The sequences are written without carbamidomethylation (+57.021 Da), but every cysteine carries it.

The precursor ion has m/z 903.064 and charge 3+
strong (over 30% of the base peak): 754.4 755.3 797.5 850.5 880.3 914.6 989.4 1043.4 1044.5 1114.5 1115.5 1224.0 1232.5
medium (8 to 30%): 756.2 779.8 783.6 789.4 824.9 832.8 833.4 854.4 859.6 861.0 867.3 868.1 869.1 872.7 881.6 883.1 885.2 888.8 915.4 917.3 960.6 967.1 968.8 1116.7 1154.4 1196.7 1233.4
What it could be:
- GDKNSNCVNCGNCIAECPTGALAPK (strong, 90%)
PTMs: only the fixed ones | Molecular formula: C106H175N35O40S4 | Monoisotopic mass: 2706.1618 Da | Explained intensity: 50% | Precursor neutral mass: 2706.170 Da | Order not fixed by the main ion series: G1-V8, G11-I14, P18-A23, P24-K25
Peak identities: {"y_8": 754.4, "y_8+i": 755.3, "y_15(2+)": 779.8, "b_14(2+)": 797.5, "b_15(2+)": 832.8, "y_9": 914.6, "y_9+i": 915.4, "y_17(2+)": 917.3, "b_9": 989.4, "y_10": 1043.4, "y_10+i": 1044.5, "y_11": 1114.5, "y_11+i": 1115.5, "b_23(2+)": 1232.5}

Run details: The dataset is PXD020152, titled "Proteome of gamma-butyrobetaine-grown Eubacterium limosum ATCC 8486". Species of origin: Eubacterium limosum. Experimental condition: strain: ATCC 8486; genome: CP019962.1; material: cells; treatment: gamma-butyrobetaine as growth substrate; dose: 50 mM; medium: defined anaerobic low salt medium. The protease here was trypsin. Measurements were performed with Orbitrap Fusion as the instrument. Fragment masses are of low resolution, good to about 0.5 m/z.